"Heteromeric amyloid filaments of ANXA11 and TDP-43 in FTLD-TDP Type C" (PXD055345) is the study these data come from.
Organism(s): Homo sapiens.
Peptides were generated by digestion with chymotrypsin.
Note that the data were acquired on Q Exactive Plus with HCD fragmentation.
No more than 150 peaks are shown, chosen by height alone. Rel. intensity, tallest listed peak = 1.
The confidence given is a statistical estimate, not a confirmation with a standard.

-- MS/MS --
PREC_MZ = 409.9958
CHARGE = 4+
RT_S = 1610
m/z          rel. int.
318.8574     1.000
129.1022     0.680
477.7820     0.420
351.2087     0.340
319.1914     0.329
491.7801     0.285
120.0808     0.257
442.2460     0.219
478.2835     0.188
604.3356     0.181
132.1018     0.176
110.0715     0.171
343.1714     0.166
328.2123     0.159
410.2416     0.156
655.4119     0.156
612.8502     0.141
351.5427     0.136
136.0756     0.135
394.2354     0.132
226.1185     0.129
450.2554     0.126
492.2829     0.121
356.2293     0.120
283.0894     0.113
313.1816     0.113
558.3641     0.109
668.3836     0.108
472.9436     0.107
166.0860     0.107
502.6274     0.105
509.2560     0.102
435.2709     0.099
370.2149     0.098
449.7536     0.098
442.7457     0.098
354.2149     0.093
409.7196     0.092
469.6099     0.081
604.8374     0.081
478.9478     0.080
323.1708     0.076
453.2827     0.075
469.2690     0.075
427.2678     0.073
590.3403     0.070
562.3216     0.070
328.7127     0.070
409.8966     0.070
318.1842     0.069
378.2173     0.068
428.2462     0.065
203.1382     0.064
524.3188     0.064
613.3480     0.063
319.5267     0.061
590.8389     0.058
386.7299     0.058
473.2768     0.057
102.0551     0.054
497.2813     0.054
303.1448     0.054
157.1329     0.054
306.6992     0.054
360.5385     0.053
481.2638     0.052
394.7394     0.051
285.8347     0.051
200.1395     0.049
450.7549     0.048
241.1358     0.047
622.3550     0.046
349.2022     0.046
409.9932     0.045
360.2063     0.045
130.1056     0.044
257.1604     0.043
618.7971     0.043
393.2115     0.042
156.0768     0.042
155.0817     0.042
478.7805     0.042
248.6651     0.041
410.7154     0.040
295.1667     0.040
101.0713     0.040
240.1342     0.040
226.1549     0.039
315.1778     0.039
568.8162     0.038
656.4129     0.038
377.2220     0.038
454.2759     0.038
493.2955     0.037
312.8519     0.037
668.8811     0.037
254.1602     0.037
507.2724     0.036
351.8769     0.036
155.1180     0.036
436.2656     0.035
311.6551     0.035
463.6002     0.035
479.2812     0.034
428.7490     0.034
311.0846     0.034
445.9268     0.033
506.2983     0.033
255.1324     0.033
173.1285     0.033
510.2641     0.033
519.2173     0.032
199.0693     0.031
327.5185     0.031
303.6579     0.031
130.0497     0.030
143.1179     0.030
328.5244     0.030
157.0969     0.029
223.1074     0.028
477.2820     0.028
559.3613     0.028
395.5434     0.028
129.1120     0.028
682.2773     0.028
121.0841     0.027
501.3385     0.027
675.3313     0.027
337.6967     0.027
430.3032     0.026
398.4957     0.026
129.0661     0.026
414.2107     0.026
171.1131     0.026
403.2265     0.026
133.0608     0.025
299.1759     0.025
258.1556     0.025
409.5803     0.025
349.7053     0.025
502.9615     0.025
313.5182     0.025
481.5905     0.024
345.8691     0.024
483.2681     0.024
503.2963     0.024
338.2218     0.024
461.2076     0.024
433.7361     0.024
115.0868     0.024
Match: RGEAGKRQVPGAKVAL [99%]
PTMs: none | Chemical formula: C70H125N25O20 | Error: +0.5 ppm | Cleavages seen: 11 of 15 | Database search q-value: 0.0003 | Protein match: Sterol carrier protein 2 (SCP2, P22307) | Organism: Homo sapiens
Peak identities: y1 +L 132.1018 | y2 +A 203.1382 | y4 +KV 430.3032 | y5 +A 501.3385 | y6 +G 558.3641 | y7 +P 655.4119 | y7^2+ 328.2123 | b3 +RGE 343.1714 | b4 +A 414.2107 | b7^2+ +GKR 378.2173 | b8^2+ +Q 442.2460 | b8^3+ 295.1667 | b9^2+ +V 491.7801 | b10^3+ +P 360.5385 | b11^2+ +G 568.8162 | b12^2+ +A 604.3356 | b12^3+ 403.2265 | b13^2+ +K 668.3836 | b13^3+ 445.9268 | b14^3+ +V 478.9478 | b15^3+ +A 502.6274 | b8-NH3^2+ 433.7361 | b9-NH3^2+ 483.2681 | a1 129.1120 | a3 315.1778 | p^4+ 409.9932 | PGA internal 226.1185 | AGK internal 257.1604 | PGAK internal 354.2149 | GAKV internal 356.2293 | PGAKV internal 453.2827 | PGAKVA internal 524.3188 | immonium Q 101.0713 | immonium E 102.0551 | y7^2+ M+1 328.7127 | b8^2+ M+1 442.7457 | b14^3+ M+1 479.2812 | b9^2+ M+1 492.2829 | b15^3+ M+1 502.9615 | b15^3+ M+2 503.2963 | b12^2+ M+1 604.8374 | y7 M+1 656.4129 | b13^2+ M+1 668.8811